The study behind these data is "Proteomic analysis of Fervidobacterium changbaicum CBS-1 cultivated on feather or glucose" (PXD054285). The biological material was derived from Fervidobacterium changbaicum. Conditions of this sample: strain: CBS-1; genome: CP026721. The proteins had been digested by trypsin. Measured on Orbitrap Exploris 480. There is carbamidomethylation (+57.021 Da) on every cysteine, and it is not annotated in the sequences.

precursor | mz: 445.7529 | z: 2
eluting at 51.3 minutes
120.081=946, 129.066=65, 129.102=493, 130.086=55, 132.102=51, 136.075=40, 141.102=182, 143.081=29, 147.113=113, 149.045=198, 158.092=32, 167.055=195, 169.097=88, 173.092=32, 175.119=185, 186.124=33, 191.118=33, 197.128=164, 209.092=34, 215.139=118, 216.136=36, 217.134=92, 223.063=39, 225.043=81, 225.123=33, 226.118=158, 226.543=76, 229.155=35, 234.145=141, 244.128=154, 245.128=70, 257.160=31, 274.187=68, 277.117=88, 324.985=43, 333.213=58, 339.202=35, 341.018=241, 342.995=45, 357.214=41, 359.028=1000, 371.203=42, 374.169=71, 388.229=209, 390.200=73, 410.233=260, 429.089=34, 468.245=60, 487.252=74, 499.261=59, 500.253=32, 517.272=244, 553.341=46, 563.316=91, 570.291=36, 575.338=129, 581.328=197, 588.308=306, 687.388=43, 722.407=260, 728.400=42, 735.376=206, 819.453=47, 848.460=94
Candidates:
  APFELVSK (99%)
Explained intensity: 38%
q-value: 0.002
Organism: Fervidobacterium changbaicum
Neutral mass: 889.491 Da
Fragment assignments: 147.11 (y1), 234.15 (y2), 333.21 (y3), 575.34 (y5), 722.41 (y6), 819.45 (y7), 410.23 (y7 2+), 169.10 (b2), 129.10 (y1-H2O), 130.09 (y1-NH3), 216.14 (y2-H2O), 215.14 (y4-NH3 2+), 141.10 (a2), 374.17 (int PFE), 390.20 (int FEL), 487.25 (int PFEL), 120.08 (imm. F)